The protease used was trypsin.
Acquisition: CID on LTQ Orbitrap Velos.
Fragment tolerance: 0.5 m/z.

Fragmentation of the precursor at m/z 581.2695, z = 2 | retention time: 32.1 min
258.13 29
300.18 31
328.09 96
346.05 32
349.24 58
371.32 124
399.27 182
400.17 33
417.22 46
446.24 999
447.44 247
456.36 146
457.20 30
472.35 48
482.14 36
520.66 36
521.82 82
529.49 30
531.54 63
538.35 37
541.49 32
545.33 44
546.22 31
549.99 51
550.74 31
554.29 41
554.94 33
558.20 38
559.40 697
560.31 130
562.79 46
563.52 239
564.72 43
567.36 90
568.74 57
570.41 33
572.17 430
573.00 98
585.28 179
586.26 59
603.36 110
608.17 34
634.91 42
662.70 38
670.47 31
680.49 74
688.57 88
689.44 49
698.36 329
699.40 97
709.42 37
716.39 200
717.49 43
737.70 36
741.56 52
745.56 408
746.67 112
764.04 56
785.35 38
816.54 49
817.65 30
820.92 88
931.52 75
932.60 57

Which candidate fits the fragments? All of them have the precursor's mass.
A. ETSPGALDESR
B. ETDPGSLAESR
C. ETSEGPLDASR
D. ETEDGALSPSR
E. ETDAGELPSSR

E fits best.

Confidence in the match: confident
Interpreted peaks:
- y3, 349.24
- y4, 446.24
- y5, 559.40
- y6, 688.57
- y7, 745.56
- y8, 816.54
- y9, 931.52
- b3, 346.05
- b4, 417.22
- b6, 603.36
- b7, 716.39
- y6-H2O, 670.47
- b3-H2O, 328.09
- b4-H2O, 399.27
- b5-H2O, 456.36
- b6-H2O, 585.28
- b7-H2O, 698.36
- prec-H2O++, 572.17
- b4-H2O isotope, 400.17
- y4 isotope, 447.44
- b5-H2O isotope, 457.20
- y5 isotope, 560.31
- b6-H2O isotope, 586.26
- y6 isotope, 689.44
- b7-H2O isotope, 699.40
- b7 isotope, 717.49
- y7 isotope, 746.67
- y8 isotope, 817.65
- y9 isotope, 932.60